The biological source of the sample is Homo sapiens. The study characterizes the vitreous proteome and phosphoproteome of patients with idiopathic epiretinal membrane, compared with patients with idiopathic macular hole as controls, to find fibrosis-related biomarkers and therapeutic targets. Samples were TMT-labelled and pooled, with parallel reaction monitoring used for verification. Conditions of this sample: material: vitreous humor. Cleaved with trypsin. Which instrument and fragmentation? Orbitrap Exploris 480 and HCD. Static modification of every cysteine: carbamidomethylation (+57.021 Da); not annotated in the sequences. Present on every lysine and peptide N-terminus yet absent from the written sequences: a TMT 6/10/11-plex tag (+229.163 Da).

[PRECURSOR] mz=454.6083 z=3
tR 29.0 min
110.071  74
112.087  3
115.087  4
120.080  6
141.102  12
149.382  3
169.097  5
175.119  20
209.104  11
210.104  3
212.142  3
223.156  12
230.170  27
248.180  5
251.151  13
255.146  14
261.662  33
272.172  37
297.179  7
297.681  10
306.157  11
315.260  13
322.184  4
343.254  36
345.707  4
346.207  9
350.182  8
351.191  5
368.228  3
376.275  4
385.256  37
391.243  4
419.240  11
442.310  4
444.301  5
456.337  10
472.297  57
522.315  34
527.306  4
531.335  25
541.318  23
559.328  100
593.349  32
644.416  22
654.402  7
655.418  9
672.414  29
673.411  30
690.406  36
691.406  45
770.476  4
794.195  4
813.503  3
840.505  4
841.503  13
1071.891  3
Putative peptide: LESLPAHLPR
Certainty: 99%
Modifications: only the fixed ones
Formula: C59[13C]4H105N16[15N]O16
Explained intensity: 79%
Protein: Oligodendrocyte-myelin glycoprotein (OMG, P23515)
Residues: 90-99
Measured neutral mass: 1360.803 Da
Order not shown by the fragments: none
Interpreted peaks: H immonium at 110.071 | R-NH3 immonium at 112.087 | internal PA-CO at 141.102 | internal PA at 169.097 | y1 at 175.119 | internal AH at 209.104 | internal HL-CO at 223.156 | intact tag at 230.170 | internal HL at 251.151 | y2-NH3 at 255.146 | y4 2+ at 261.662 | y2 at 272.172 | y5 2+ at 297.179 | internal PAH at 306.157 | a1 at 315.260 | b1 at 343.254 | y6 2+ at 345.707 | y3-NH3 at 368.228 | y3 at 385.256 | internal LPAH at 419.240 | a2 at 444.301 | b2 at 472.297 | y4 at 522.315 | a3 at 531.335 | b3-H2O at 541.318 | b3 at 559.328 | y5 at 593.349 | a4 at 644.416 | b4-H2O at 654.402 | b4 at 672.414 | y6 at 690.406 | b6 at 840.505